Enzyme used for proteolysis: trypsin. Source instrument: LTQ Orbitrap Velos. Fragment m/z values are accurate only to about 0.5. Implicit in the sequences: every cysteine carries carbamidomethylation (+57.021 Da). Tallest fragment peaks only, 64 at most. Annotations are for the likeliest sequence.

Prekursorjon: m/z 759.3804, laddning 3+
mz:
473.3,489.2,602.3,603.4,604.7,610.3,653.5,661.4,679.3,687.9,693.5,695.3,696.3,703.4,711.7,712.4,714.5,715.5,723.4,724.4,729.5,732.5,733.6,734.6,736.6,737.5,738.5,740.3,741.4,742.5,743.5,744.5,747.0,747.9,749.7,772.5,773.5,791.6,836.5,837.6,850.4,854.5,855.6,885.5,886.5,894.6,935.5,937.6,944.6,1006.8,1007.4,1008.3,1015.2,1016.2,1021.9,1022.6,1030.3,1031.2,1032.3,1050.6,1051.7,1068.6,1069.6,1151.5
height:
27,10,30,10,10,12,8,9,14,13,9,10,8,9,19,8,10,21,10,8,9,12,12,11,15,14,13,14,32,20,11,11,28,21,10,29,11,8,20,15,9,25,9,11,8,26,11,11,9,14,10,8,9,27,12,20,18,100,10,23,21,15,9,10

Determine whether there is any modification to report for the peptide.
Yes, the peptide bears dioxidation on M14.

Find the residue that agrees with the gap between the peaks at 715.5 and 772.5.
The peaks are 57.0 apart, matching glycine (G) with residue mass 57.0.

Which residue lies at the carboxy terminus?
Arginine, written R.

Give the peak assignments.
473.3 y4
602.3 y5
715.5 y6
772.5 y7
935.5 y8
1151.5 y10
661.4 y12++
1031.2 y19++
741.4 b7
854.5 b8
1068.6 b10
1016.2 b19++
610.3 b6-H2O
723.4 b7-H2O
836.5 b8-H2O
603.4 y5 isotope
773.5 y7 isotope
855.6 b8 isotope
1069.6 b10 isotope

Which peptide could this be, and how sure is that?
1) NTPVSELITLGESM(+31.99)GLENLAR 0.90